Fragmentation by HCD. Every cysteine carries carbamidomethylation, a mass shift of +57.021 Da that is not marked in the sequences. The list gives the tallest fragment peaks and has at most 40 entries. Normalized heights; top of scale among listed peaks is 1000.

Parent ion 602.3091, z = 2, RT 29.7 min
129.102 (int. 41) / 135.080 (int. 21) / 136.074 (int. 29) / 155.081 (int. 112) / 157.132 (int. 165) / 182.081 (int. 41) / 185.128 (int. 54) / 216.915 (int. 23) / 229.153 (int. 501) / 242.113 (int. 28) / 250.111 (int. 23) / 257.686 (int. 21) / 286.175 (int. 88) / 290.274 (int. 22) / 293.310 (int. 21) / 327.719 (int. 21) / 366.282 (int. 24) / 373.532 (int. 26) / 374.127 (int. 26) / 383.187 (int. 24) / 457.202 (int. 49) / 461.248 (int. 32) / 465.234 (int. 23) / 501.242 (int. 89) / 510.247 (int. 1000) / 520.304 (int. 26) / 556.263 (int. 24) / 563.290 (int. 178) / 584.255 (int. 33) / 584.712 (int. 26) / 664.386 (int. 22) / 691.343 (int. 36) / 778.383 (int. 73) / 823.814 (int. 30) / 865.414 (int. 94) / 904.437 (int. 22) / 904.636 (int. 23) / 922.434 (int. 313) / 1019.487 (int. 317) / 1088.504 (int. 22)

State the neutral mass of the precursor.
The calculation (m/z − 1.00728) × 2 returns 1202.604 Da.

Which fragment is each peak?
510.247: y(9)(2+), 1019.487: y(9), 922.434: y(8), 563.290: y(4), 157.132: a(2), 155.081: internal PG, 865.414: y(7), 501.242: y(9)-H2O(2+), 778.383: y(6), 185.128: b(2), 457.202: internal PGSSQ, 182.081: y(1), 691.343: y(5), 136.074: immonium Y, 242.113: internal PGS

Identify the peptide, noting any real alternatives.
ALPGSSQPRQY
Reliability: very strong, 99%

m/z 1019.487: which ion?
What appears at m/z 1019.487 is y(9), namely the last 9 residues (PGSSQPRQY), charge 1+.

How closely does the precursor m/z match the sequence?
Error in ppm: -0.6 (calculated m/z 602.3095).